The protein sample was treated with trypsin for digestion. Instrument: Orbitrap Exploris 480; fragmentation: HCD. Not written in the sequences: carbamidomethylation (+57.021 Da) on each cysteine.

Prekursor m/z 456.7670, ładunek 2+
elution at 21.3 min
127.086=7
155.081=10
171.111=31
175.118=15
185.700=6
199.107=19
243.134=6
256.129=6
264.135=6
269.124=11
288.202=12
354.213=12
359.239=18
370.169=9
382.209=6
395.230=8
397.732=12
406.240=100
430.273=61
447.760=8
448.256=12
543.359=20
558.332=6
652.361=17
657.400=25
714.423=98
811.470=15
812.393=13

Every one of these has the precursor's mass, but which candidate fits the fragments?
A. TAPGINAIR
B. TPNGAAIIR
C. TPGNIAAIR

C, sequence TPGNIAAIR.

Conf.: 99%
Peaks accounted for: 127.086: internal-PG-CO, 155.081: internal-PG, 171.111: a2, 175.118: y1, 199.107: b2, 256.129: b3, 269.124: internal-PGN, 288.202: y2, 359.239: y3, 370.169: b4, 382.209: internal-PGNI, 397.732: y8-NH3^2+, 406.240: y8^2+, 430.273: y4, 447.760: precursor-H2O^2+, 448.256: precursor-NH3^2+, 543.359: y5, 657.400: y6, 714.423: y7, 811.470: y8